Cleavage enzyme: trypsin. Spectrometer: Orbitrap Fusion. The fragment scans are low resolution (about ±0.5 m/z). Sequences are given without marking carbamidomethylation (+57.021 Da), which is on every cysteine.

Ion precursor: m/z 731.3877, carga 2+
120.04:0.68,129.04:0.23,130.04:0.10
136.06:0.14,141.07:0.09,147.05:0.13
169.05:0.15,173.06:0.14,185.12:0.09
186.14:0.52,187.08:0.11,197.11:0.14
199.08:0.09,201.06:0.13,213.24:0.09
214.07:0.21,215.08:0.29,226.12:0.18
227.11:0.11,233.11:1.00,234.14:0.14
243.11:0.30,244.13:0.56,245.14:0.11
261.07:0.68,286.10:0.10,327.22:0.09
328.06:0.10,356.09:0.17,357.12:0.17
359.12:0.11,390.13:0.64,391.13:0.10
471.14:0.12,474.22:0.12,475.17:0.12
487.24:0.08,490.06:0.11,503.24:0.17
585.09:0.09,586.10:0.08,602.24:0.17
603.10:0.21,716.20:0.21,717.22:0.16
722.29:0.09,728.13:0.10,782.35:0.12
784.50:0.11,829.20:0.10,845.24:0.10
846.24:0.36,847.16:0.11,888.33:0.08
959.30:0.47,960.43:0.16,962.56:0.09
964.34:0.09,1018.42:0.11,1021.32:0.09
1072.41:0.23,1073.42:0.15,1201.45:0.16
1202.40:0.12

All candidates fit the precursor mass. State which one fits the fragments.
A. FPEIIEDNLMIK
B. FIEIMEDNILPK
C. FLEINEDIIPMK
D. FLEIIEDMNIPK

(D)
Match counts for b and y ions: 5 for A, 9 for B, 10 for C and 14 for D.

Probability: 99%
Fragment assignments:
* 129.04 = y1-H2O
* 147.05 = y1
* 226.12 = y2-H2O
* 233.11 = a2
* 243.11 = b2-H2O
* 244.13 = y2
* 261.07 = b2
* 357.12 = y3
* 359.12 = y6++
* 390.13 = b3
* 391.13 = b3 isotope
* 471.14 = y4
* 475.17 = a4
* 503.24 = b4
* 602.24 = y5
* 717.22 = y6
* 722.29 = prec-H2O++
* 846.24 = y7
* 847.16 = y7 isotope
* 959.30 = y8
* 960.43 = y8 isotope
* 1072.41 = y9
* 1073.42 = y9 isotope
* 1201.45 = y10 or b10-NH3